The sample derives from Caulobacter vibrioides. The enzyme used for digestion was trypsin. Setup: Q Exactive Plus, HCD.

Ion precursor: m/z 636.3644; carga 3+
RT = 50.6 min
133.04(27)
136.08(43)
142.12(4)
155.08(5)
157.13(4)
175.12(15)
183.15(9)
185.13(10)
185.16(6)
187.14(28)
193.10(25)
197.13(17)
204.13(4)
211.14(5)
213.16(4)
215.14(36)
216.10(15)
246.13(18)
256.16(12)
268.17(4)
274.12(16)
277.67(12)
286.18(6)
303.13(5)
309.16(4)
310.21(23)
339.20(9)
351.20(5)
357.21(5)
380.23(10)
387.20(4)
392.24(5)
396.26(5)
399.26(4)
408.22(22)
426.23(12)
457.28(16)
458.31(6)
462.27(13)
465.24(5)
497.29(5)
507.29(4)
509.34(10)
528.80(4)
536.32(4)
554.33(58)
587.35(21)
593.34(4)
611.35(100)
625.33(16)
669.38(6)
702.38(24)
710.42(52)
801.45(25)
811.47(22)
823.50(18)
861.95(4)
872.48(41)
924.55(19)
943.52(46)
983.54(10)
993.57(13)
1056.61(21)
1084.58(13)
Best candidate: TNSLKGPILC[Carbamidomethyl]LVGPPGVGK, 0.99
Chemical formula: C85H147N23O24S; Calculated monoisotopic mass: 1906.0710 Da; Error: +0.2 ppm; Backbone bonds with an ion: 10 of 18; Species: Caulobacter vibrioides; Neutral mass: 1906.071 Da; Residues whose order the peaks leave open: T1-N2, L4-I8, P15-V17, G18-K19
Assigned peaks: 133.04 (imm. C(cam)) | 204.13 (y2) | 216.10 (b2) | 268.17 (int(GPI)) | 277.67 (y6^2) | 286.18 (y3-NH3) | 303.13 (b3) | 309.16 (int(GPPG)) | 351.20 (int(VGPP)) | 387.20 (int(ILC[Carbamidomethyl])) | 396.26 (int(LKGP)) | 408.22 (int(PPGVG)) | 457.28 (y5) | 554.33 (y6) | 611.35 (y7) | 710.42 (y8) | 811.47 (b8) | 823.50 (y9) | 872.48 (b18-NH3^2) | 924.55 (b9) | 983.54 (y10) | 1084.58 (b10)